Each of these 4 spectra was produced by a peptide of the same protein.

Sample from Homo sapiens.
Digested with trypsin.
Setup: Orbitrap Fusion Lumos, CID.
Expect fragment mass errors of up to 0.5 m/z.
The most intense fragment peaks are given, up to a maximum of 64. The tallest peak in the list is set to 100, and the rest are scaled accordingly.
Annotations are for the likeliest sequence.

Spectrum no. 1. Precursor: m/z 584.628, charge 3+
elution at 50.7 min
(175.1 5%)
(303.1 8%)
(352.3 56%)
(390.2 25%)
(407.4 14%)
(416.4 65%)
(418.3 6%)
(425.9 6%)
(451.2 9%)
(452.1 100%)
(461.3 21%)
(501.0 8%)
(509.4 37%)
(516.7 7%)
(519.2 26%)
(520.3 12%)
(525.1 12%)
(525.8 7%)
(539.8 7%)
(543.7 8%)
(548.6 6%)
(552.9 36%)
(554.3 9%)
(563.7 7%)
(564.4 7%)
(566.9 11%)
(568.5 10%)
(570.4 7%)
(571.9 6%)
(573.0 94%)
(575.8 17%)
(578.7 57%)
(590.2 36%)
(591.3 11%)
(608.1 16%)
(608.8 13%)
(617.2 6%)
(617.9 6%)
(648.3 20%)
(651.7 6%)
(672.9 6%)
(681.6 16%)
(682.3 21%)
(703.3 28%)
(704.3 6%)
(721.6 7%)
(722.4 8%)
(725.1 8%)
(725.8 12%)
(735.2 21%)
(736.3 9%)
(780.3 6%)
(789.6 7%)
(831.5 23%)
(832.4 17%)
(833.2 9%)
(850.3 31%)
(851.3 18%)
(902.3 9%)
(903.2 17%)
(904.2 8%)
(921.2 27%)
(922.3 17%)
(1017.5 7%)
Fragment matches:
m/z 175.1: y1
m/z 303.1: y2
m/z 390.2: y3
m/z 519.2: y4
m/z 648.3: y5
m/z 735.2: y6
m/z 850.3: y7
m/z 425.9: y7++
m/z 921.2: y8
m/z 461.3: y8++
m/z 525.1: y9++
m/z 418.3: b1
m/z 590.2: b3
m/z 703.3: b4
m/z 352.3: b4++
m/z 831.5: b5
m/z 902.3: b6
m/z 452.1: b6++
m/z 1017.5: b7
m/z 509.4: b7++
m/z 552.9: b8++
m/z 617.2: b9++
m/z 682.3: b10++
m/z 725.8: b11++
m/z 543.7: b8-H2O++
m/z 672.9: b10-H2O++
m/z 780.3: b12-H2O++
m/z 416.4: b5++ or y7-H2O++
m/z 578.7: p-H2O+++
m/z 520.3: y4 isotope
m/z 591.3: b3 isotope
m/z 704.3: b4 isotope
m/z 736.3: y6 isotope
m/z 851.3: y7 isotope
m/z 922.3: y8 isotope
Leading candidate: [+304.2071]-LGDLQADSEESQR
P(correct): 0.99

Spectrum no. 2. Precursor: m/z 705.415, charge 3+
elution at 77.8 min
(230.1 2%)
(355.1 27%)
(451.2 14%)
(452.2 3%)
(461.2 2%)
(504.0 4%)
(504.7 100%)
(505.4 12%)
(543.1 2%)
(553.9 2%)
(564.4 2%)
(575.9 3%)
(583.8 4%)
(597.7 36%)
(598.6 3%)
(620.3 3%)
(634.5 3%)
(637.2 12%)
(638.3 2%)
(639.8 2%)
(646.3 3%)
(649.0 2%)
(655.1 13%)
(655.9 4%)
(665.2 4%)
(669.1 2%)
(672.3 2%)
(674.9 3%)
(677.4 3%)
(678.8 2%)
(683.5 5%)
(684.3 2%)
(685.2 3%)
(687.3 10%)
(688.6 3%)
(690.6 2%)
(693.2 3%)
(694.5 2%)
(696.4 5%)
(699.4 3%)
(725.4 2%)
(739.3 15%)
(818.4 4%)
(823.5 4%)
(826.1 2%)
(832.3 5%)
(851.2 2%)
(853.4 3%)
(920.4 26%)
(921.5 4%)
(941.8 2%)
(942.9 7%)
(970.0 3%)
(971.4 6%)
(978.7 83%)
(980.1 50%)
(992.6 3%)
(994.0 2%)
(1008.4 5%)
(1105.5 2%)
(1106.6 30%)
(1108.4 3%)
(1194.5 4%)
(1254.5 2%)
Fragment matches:
m/z 451.2: y1
m/z 637.2: y2
m/z 920.4: y4
m/z 1106.6: y5
m/z 553.9: y5++
m/z 461.2: b2
m/z 1008.4: b4
m/z 504.7: b4++
m/z 1194.5: b5
m/z 597.7: b5++
m/z 646.3: b6++
m/z 739.3: b7++
m/z 832.3: b8++
m/z 620.3: y2-NH3
m/z 452.2: y1 isotope
m/z 638.3: y2 isotope
m/z 921.5: y4 isotope
Leading candidate: [+304.2071]-GVK[+304.2071]DWPWWK[+304.2071]
P(correct): 0.99

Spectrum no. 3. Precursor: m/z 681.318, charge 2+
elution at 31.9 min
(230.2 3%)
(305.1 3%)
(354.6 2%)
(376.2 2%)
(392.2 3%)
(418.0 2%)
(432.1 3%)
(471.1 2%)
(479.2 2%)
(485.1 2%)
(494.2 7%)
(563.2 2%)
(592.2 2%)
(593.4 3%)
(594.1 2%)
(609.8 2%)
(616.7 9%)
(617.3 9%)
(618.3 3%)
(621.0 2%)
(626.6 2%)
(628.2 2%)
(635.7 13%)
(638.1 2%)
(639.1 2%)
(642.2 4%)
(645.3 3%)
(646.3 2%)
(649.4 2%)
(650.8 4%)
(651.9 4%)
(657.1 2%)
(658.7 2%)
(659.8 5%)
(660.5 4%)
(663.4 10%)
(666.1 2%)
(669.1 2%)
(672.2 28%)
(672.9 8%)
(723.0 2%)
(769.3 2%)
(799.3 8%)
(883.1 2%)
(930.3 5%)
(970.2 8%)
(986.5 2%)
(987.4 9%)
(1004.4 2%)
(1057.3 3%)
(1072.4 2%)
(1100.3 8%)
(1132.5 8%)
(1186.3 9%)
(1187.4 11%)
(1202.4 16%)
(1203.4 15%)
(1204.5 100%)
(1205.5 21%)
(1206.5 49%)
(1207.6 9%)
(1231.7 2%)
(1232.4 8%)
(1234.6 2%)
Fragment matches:
m/z 432.1: y4
m/z 883.1: y7
m/z 970.2: y8
m/z 392.2: b1
m/z 479.2: b2
m/z 639.1: b3
m/z 799.3: b4
m/z 930.3: b5
m/z 987.4: b6
m/z 1100.3: b7
m/z 1187.4: b8
m/z 672.2: p-H2O++
Leading candidate: [+304.2071]-SSC[+57.0215]C[+57.0215]MGLSR
P(correct): 0.99

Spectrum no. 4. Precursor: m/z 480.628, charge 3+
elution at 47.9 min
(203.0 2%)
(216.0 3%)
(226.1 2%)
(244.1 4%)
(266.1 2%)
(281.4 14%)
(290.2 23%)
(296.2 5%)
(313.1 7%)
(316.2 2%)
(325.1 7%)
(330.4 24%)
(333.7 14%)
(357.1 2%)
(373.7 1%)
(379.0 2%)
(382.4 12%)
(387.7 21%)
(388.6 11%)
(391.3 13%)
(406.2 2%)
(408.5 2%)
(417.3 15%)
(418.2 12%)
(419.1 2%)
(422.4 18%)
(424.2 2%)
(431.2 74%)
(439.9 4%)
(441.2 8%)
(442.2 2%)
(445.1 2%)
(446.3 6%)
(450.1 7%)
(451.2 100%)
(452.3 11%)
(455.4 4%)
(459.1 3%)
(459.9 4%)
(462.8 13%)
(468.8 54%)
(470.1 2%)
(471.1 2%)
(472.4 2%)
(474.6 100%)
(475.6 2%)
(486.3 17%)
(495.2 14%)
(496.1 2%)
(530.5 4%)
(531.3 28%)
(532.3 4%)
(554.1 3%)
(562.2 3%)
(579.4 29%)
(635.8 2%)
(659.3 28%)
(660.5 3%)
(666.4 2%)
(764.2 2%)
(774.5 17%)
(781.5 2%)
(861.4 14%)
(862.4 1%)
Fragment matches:
m/z 451.2: y1
m/z 579.4: y2
m/z 290.2: y2++
m/z 333.7: y3++
m/z 391.3: y4++
m/z 455.4: y5++
m/z 531.3: b2
m/z 659.3: b3
m/z 774.5: b4
m/z 387.7: b4++
m/z 861.4: b5
m/z 431.2: b5++
m/z 495.2: b6++
m/z 562.2: y2-NH3
m/z 422.4: b5-H2O++
m/z 486.3: b6-H2O++
m/z 474.6: p-H2O+++
m/z 452.3: y1 isotope
m/z 532.3: b2 isotope
m/z 660.5: b3 isotope
m/z 862.4: b5 isotope
Leading candidate: [+304.2071]-LLQDSQK[+304.2071]
P(correct): 0.99

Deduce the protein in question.
Unconventional myosin-XVIIIa (MYO18A, Q92614).